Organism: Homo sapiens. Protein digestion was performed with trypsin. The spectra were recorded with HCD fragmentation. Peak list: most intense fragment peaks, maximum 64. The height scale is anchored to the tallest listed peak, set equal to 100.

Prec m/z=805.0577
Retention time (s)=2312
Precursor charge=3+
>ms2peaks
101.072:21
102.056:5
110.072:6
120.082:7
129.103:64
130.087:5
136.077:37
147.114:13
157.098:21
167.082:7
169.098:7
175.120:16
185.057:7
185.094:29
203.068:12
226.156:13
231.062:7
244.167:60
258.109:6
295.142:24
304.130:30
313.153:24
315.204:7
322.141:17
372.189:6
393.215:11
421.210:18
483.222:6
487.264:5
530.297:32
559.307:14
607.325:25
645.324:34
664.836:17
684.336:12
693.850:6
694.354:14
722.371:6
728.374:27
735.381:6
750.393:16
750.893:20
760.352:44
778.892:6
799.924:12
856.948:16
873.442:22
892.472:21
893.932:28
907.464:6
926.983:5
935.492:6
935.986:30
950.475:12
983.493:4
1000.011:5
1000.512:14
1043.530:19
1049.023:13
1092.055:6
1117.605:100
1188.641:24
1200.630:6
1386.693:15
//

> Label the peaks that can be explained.
147.114 [y1 +K], 244.167 [y2 +P], 315.204 [y3 +A], 530.297 [y5 +SQ], 645.324 [y6 +D], 760.352 [y7 +N[Deamidated]], 873.442 [y8 +L], 1200.630 [y11 +AQK], 1386.693 [y13 +GE], 693.850 [y13^2], 750.393 [y14^2 +L], 799.924 [y15^2 +V], 856.948 [y16^2 +N], 892.472 [y17^2 +A], 935.986 [y18^2 +S], 1000.011 [y19^2 +Q], 1043.530 [y20^2 +S], 1092.055 [y21^2 +P], 728.374 [y21^3], 231.062 [b2 +DD], 129.103 [y1-18], 130.087 [y1-17], 226.156 [y2-18], 926.983 [y18-18^2], 203.068 [a2], 258.109 [int GEA], 295.142 [int PSQ-18], 313.153 [int PSQ], 372.189 [int SANV], 101.072 [imm(Q)], 102.056 [imm(E)], 750.893 [y14^2+i]

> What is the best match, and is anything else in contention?
#1 DDPSQSANVLGEAQKLN[Deamidated]DSQAPK	near certain